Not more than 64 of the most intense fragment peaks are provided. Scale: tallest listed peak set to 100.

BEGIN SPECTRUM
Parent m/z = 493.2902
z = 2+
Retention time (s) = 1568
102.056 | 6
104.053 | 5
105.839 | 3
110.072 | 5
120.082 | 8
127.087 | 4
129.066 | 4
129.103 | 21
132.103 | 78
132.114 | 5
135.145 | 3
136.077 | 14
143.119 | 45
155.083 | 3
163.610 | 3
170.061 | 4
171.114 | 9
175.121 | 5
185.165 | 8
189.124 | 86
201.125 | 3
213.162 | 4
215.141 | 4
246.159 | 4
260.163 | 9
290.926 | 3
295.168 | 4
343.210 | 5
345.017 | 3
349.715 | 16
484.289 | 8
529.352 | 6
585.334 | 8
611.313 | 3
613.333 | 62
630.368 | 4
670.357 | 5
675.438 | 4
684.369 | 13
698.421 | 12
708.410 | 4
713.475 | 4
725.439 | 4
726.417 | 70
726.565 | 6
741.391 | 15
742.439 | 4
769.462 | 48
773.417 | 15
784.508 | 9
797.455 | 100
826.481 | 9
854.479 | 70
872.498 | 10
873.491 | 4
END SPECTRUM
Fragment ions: 132.103 -> y1 | 189.124 -> y2 | 260.163 -> y3 | 773.417 -> y7 | 872.498 -> y8 | 213.162 -> b2 | 484.289 -> b4 | 613.333 -> b5 | 726.417 -> b6 | 797.455 -> b7 | 854.479 -> b8 | 171.114 -> y2-H2O | 708.410 -> b6-H2O | 185.165 -> a2 | 585.334 -> a5 | 698.421 -> a6 | 769.462 -> a7 | 826.481 -> a8 | 129.066 -> int AG | 102.056 -> imm(E)
Possible peptides:
* IVRDELAGL, 99%
Modifications: none; Theoretical neutral mass: 984.5604 Da; Explained intensity: 71%; Backbone bonds with an ion: 7 of 8; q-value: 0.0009; Precursor neutral mass: 984.566 Da; Cleavage: one end was not made by the enzyme; Order not fixed by the main ion series: R3-D4

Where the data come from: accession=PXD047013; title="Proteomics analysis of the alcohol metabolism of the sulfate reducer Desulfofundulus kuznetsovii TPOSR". Species sampled: Desulfofundulus sp. TPOSR. Recorded for this sample: strain: TPOSR (DSM 110707); genome: GCF_011393055.1; material: cells; treatment: methanol (20 mM) as electron donor; time: mid-exponential phase. The protease used was trypsin. MS/MS on Orbitrap Exploris 480, fragmentation by HCD.